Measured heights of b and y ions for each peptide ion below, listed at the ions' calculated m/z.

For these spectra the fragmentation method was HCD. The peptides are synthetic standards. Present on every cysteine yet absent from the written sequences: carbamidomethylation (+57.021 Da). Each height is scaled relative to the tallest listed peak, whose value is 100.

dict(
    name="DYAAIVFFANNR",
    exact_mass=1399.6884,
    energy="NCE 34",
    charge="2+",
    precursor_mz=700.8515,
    mass=[350.135, 175.119, 279.098, 867.447, 421.172, 768.379, 980.531, 621.310, 403.205, 534.256],
    relInt=[100, 87, 77, 63, 50, 36, 36, 29, 12, 12],
    assignment=["b_3", "y_1", "b_2", "y_7", "b_4", "y_6", "y_8", "y_5", "y_3", "b_5"]
)

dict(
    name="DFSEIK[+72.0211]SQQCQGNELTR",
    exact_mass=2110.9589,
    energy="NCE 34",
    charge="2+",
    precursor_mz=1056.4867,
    mass=[689.358, 263.103, 175.119, 479.177, 817.416, 276.167, 389.251, 1105.505, 632.336, 592.261, 350.135],
    relInt=[100, 94, 77, 61, 52, 48, 47, 43, 41, 29, 25],
    assignment=["y_6", "b_2", "y_1", "b_4", "y_7", "y_2", "y_3", "y_9", "y_5", "b_5", "b_3"]
)

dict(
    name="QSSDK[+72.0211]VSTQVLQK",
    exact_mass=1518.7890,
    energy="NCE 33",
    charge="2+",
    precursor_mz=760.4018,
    mass=[803.462, 902.531, 388.255, 147.113, 275.171, 216.098, 418.157, 1304.706, 487.324, 716.430, 1102.647, 615.382, 1217.674, 618.273, 1391.738, 717.341],
    relInt=[100, 55, 35, 23, 22, 20, 20, 20, 19, 18, 14, 9, 9, 8, 6, 4],
    assignment=["y_7", "y_8", "y_3", "y_1", "y_2", "b_2", "b_4", "y_11", "y_4", "y_6", "y_9", "y_5", "y_10", "b_5", "y_12", "b_6"]
)

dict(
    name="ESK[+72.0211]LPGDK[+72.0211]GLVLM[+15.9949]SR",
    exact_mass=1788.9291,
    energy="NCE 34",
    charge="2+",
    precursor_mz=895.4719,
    mass=[1260.662, 417.198, 630.834, 400.195, 522.270, 791.444, 991.560, 175.119, 1163.609, 621.339, 409.186, 1373.746, 262.151, 1106.587, 530.282, 734.423, 687.376],
    relInt=[100, 76, 39, 23, 15, 15, 14, 13, 10, 10, 7, 7, 7, 4, 3, 3, 3],
    assignment=["y_11", "b_3", "y_11 2+", "b_7 2+", "y_4", "y_7", "y_8", "y_1", "y_10", "y_5", "y_3", "y_12", "y_2", "y_9", "b_4", "y_6", "y_12 2+"]
)

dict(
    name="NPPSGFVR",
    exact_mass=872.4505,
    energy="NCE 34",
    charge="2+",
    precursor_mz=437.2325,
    mass=[662.362, 565.309, 175.119, 331.685, 478.277, 380.211, 421.256, 212.103, 274.187, 759.415, 309.156],
    relInt=[100, 41, 23, 20, 17, 15, 5, 4, 4, 4, 1],
    assignment=["y_6", "y_5", "y_1", "y_6 2+", "y_4", "y_7 2+", "y_3", "b_2", "y_2", "y_7", "b_3"]
)

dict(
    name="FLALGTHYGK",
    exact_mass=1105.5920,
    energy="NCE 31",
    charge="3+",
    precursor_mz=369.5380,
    mass=[662.326, 388.208, 775.410, 261.160, 367.198, 423.727, 504.257, 147.113, 331.666, 204.134, 846.447, 605.304, 480.269, 370.708, 332.197, 252.632],
    relInt=[100, 32, 25, 21, 18, 17, 14, 12, 10, 8, 6, 6, 5, 2, 2, 1],
    assignment=["y_6", "y_7 2+", "y_7", "b_2", "y_3", "y_8 2+", "y_4", "y_1", "y_6 2+", "y_2", "y_8", "y_5", "y_9 2+", "b_7 2+", "b_3", "y_4 2+"]
)

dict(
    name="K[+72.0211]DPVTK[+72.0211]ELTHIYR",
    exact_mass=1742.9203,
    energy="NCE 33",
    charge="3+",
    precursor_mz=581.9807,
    mass=[714.896, 1232.663, 616.835, 931.500, 316.150, 689.373, 175.119, 802.457, 338.182, 1131.616, 588.325, 666.370, 451.266, 566.311, 1331.732, 772.409, 413.203, 294.666, 345.190, 512.271, 466.253],
    relInt=[100, 90, 78, 63, 59, 59, 40, 39, 37, 34, 33, 30, 19, 19, 11, 11, 9, 8, 7, 5, 5],
    assignment=["y_11 2+", "y_9", "y_9 2+", "y_7", "b_2", "y_5", "y_1", "y_6", "y_2", "y_8", "y_4", "y_10 2+", "y_3", "y_8 2+", "y_10", "y_12 2+", "b_3", "y_4 2+", "y_5 2+", "b_4", "y_7 2+"]
)

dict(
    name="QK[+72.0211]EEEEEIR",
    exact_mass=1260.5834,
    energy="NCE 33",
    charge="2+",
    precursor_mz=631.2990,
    mass=[175.119, 288.203, 417.246, 933.416, 716.310, 458.225, 329.182],
    relInt=[100, 70, 21, 20, 20, 16, 10],
    assignment=["y_1", "y_2", "y_3", "y_7", "b_5", "b_3", "b_2"]
)

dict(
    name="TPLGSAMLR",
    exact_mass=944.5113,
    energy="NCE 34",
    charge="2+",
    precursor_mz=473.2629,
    mass=[634.334, 747.418, 175.119, 199.108, 422.739, 577.313, 844.471, 490.281, 312.192, 288.203, 419.243, 374.213, 369.213],
    relInt=[100, 67, 33, 17, 15, 13, 11, 7, 5, 5, 2, 2, 1],
    assignment=["y_6", "y_7", "y_1", "b_2", "y_8 2+", "y_5", "y_8", "y_4", "b_3", "y_2", "y_3", "y_7 2+", "b_4"]
)

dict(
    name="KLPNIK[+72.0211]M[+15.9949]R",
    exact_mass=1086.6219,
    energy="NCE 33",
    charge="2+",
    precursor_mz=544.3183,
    mass=[846.450, 423.729, 749.397, 175.119, 242.186, 522.270, 635.354, 959.534, 322.154, 480.271],
    relInt=[100, 84, 21, 20, 18, 14, 13, 9, 5, 4],
    assignment=["y_6", "y_6 2+", "y_5", "y_1", "b_2", "y_3", "y_4", "y_7", "y_2", "y_7 2+"]
)

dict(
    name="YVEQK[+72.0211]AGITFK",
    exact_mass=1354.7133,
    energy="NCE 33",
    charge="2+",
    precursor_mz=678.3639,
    mass=[1093.589, 636.372, 836.488, 395.229, 263.139, 565.334, 147.113, 294.181, 964.546, 1192.657, 508.313, 392.182, 520.240, 418.747, 482.777],
    relInt=[100, 73, 47, 47, 47, 47, 26, 24, 23, 12, 10, 6, 5, 4, 4],
    assignment=["y_9", "y_6", "y_7", "y_3", "b_2", "y_5", "y_1", "y_2", "y_8", "y_10", "y_4", "b_3", "b_4", "y_7 2+", "y_8 2+"]
)

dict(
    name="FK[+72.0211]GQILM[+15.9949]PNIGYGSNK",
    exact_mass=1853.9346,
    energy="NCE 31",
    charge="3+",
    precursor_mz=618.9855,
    mass=[949.474, 646.356, 147.113, 625.294, 475.241, 533.272, 380.224, 405.209, 405.213, 261.156, 348.188, 348.192, 852.421, 738.378, 759.440, 502.268, 313.151, 559.289, 568.273, 426.714, 548.758, 1003.528, 453.741, 1096.509, 1117.571, 854.440],
    relInt=[100, 84, 61, 55, 34, 34, 24, 24, 24, 21, 20, 20, 17, 17, 17, 10, 8, 6, 5, 4, 4, 3, 2, 2, 2, 1],
    assignment=["y_9", "b_5", "y_1", "y_6", "y_9 2+", "b_4", "b_6 2+", "y_4", "b_3", "y_2", "y_3", "b_2", "y_8", "y_7", "b_6", "b_8 2+", "y_6 2+", "b_9 2+", "y_5", "y_8 2+", "y_10 2+", "b_8", "b_7 2+", "y_10", "b_9", "y_15 2+"]
)

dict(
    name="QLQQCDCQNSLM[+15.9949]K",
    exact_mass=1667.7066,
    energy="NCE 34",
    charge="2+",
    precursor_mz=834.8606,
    mass=[608.307, 294.148, 370.208, 494.264, 242.150, 407.232, 147.113],
    relInt=[100, 59, 50, 49, 40, 28, 28],
    assignment=["y_5", "y_2", "b_3", "y_4", "b_2", "y_3", "y_1"]
)

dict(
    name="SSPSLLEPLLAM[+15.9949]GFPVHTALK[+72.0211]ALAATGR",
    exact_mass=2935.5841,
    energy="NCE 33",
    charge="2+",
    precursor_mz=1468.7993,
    mass=[1477.849, 475.262, 1681.938, 1144.668, 859.500, 1043.621, 175.119],
    relInt=[100, 44, 39, 36, 27, 26, 23],
    assignment=["y_14", "y_5", "y_16", "y_11", "y_8", "y_10", "y_1"]
)